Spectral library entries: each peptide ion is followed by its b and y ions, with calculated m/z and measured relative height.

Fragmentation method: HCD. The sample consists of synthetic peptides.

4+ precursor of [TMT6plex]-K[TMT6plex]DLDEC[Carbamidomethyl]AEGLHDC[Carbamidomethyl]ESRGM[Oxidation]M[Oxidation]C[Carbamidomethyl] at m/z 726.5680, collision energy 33
179.05 : 170 (y1)
294.22 : 30 (b1^2)
326.08 : 50 (y2)
351.73 : 350 (b2^2)
408.27 : 50 (b3^2)
465.79 : 310 (b4^2)
530.31 : 70 (b5^2)
576.30 : 130 (b11^3)
610.32 : 140 (b6^2)
614.64 : 330 (b12^3)
645.84 : 230 (b7^2)
657.72 : 110 (y10^2)
667.99 : 80 (b13^3)
710.36 : 400 (b8^2)
714.26 : 20 (y11^2)
738.87 : 999 (b9^2)
740.01 : 30 (b15^3)
742.77 : 40 (y12^2)
773.27 : 50 (y6)
795.42 : 440 (b10^2)
811.05 : 20 (b17^3)
860.06 : 60 (b18^3)
902.32 : 20 (y7)
921.46 : 20 (b12^2)
1062.35 : 50 (y8)
1177.37 : 70 (y9)

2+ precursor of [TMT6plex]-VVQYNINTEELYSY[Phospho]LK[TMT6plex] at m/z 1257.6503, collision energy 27
329.24 : 689 (b1)
376.28 : 999 (y1)
428.31 : 679 (b2)
489.36 : 380 (y2)
556.37 : 669 (b3)
719.43 : 529 (b4)
732.39 : 220 (y3)
819.42 : 529 (y4)
833.47 : 380 (b5)
946.56 : 629 (b6)
982.48 : 450 (y5)
1060.60 : 290 (b7)
1093.53 : 80 (y15^2)
1095.57 : 290 (y6)
1161.65 : 160 (b8)
1224.61 : 220 (y7)
1290.69 : 270 (b9)
1353.65 : 90 (y8)
1419.73 : 200 (b10)
1454.70 : 170 (y9)
1532.82 : 240 (b11)
1568.74 : 350 (y10)
1695.88 : 160 (b12)
1782.91 : 40 (b13)
1795.87 : 130 (y12)
1958.93 : 120 (y13)

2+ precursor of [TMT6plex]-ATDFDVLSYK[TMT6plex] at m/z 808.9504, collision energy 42
301.21 : 500 (b1)
376.28 : 529 (y1)
402.26 : 180 (b2)
517.28 : 859 (b3)
539.34 : 250 (y2)
626.37 : 330 (y3)
664.35 : 80 (b4)
739.46 : 170 (y4)
779.38 : 999 (b5)
838.52 : 90 (y5)
878.45 : 210 (b6)
953.55 : 20 (y6)
991.53 : 80 (b7)
1078.56 : 30 (b8)
1100.62 : 30 (y7)
1316.69 : 10 (y9)

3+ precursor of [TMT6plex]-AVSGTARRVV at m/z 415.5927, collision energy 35
118.09 : 150 (y1)
217.15 : 40 (y2)
265.18 : 20 (y4^2)
300.70 : 110 (y5^2)
301.21 : 829 (b1)
351.22 : 20 (y6^2)
373.26 : 160 (y3)
379.74 : 60 (y7^2)
400.28 : 999 (b2)
423.25 : 220 (y8^2)
436.76 : 150 (b7^2)
472.79 : 200 (y9^2)
487.31 : 320 (b3)
514.81 : 40 (b8^2)
544.33 : 999 (b4)
600.39 : 10 (y5)
645.38 : 80 (b5)
758.46 : 10 (y7)
845.50 : 40 (y8)
944.56 : 10 (y9)

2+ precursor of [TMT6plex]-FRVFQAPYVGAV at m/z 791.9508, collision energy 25
118.09 : 30 (y1)
189.12 : 60 (y2)
246.14 : 50 (y3)
345.21 : 50 (y4)
489.79 : 60 (b6^2)
538.32 : 50 (b7^2)
605.33 : 150 (y6)
619.85 : 250 (b8^2)
669.38 : 999 (b9^2)
697.89 : 649 (b10^2)
733.41 : 899 (b11^2)
907.54 : 50 (b5)
978.57 : 270 (b6)
1238.69 : 110 (b8)
1337.76 : 70 (b9)
1394.78 : 40 (b10)

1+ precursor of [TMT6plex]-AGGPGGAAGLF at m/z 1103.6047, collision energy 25
301.21 : 160 (b1)
358.23 : 110 (b2)
415.25 : 240 (b3)
512.30 : 30 (b4)
569.32 : 140 (b5)
626.35 : 240 (b6)
689.36 : 240 (y8)
697.38 : 549 (b7)
746.38 : 120 (y9)
768.42 : 679 (b8)
803.40 : 240 (y10)
825.44 : 370 (b9)
938.53 : 999 (b10)

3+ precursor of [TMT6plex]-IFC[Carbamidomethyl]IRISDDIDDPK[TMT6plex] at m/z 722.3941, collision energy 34
237.17 : 10 (y2^2)
343.25 : 70 (b1)
376.28 : 70 (y1)
460.27 : 40 (b5^2)
473.33 : 999 (y2)
490.32 : 20 (b2)
560.33 : 10 (b7^2)
588.36 : 90 (y3)
617.84 : 280 (b8^2)
650.35 : 30 (b3)
675.36 : 360 (b9^2)
703.38 : 40 (y4)
731.90 : 20 (b10^2)
763.44 : 10 (b4)
789.41 : 210 (b11^2)
816.47 : 70 (y5)
838.43 : 20 (y12^2)
846.93 : 659 (b12^2)
911.96 : 30 (y13^2)
931.49 : 40 (y6)

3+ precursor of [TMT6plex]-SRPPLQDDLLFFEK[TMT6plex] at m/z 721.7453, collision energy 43
237.16 : 10 (b2^2)
285.68 : 10 (b3^2)
317.20 : 30 (b1)
334.21 : 10 (b4^2)
376.28 : 370 (y1)
390.75 : 30 (b5^2)
454.78 : 60 (b6^2)
473.30 : 80 (b2)
505.32 : 250 (y2)
512.29 : 200 (b7^2)
569.81 : 999 (b8^2)
626.35 : 170 (b9^2)
652.39 : 220 (y3)
682.89 : 100 (b10^2)
756.42 : 30 (b11^2)
799.46 : 160 (y4)
912.54 : 50 (y5)
1023.58 : 40 (b7)
1025.62 : 30 (y6)
1138.61 : 150 (b8)
1140.65 : 20 (y7)
1251.69 : 30 (b9)

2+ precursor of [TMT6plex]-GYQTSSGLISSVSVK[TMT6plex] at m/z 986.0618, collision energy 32
287.19 : 110 (b1)
376.28 : 999 (y1)
450.26 : 260 (b2)
475.34 : 280 (y2)
562.38 : 589 (y3)
578.31 : 360 (b3)
661.44 : 160 (y4)
679.36 : 200 (b4)
748.48 : 200 (y5)
766.39 : 210 (b5)
835.51 : 539 (y6)
853.43 : 100 (b6)
910.45 : 200 (b7)
948.59 : 240 (y7)
1023.53 : 490 (b8)
1061.68 : 60 (y8)
1118.70 : 160 (y9)
1136.61 : 480 (b9)
1205.73 : 160 (y10)
1223.65 : 160 (b10)
1292.76 : 220 (y11)
1310.68 : 110 (b11)
1393.81 : 180 (y12)
1409.75 : 170 (b12)
1496.78 : 180 (b13)
1521.87 : 80 (y13)
1595.85 : 110 (b14)

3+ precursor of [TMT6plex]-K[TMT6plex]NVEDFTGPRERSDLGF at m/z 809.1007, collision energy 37
166.09 : 190 (y1)
223.11 : 160 (y2)
294.22 : 30 (b1^2)
351.24 : 110 (b2^2)
400.77 : 100 (b3^2)
465.29 : 160 (b4^2)
522.81 : 799 (b5^2)
538.78 : 30 (y9^2)
567.29 : 50 (y10^2)
587.43 : 100 (b1)
596.34 : 110 (b6^2)
617.81 : 270 (y11^2)
646.87 : 130 (b7^2)
675.38 : 90 (b8^2)
691.35 : 999 (y12^2)
694.35 : 130 (y6)
701.47 : 50 (b2)
748.86 : 120 (y13^2)
800.54 : 50 (b3)
801.95 : 30 (b10^2)
823.39 : 50 (y7)
862.92 : 20 (y15^2)
866.48 : 40 (b11^2)
919.94 : 20 (y16^2)
929.58 : 90 (b4)
1044.61 : 380 (b5)
1191.68 : 20 (b6)
1234.62 : 20 (y11)
1381.69 : 60 (y12)

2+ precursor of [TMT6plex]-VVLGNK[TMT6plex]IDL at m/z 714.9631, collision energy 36
329.24 : 669 (b1)
428.31 : 559 (b2)
535.36 : 310 (b6^2)
541.39 : 320 (b3)
591.90 : 200 (b7^2)
598.41 : 100 (b4)
649.42 : 999 (b8^2)
712.46 : 120 (b5)
717.47 : 100 (y4)
831.51 : 100 (y5)
888.54 : 460 (y6)
1001.62 : 400 (y7)
1100.69 : 549 (y8)

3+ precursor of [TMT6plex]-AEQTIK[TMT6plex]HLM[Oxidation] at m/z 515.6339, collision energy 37
166.05 : 80 (y1)
279.14 : 50 (y2)
301.21 : 30 (b1)
416.20 : 40 (y3)
430.25 : 100 (b2)
494.30 : 150 (y6^2)
558.31 : 140 (b3)
565.35 : 999 (b6^2)
633.88 : 210 (b7^2)
659.36 : 230 (b4)
772.44 : 70 (b5)
773.45 : 50 (y4)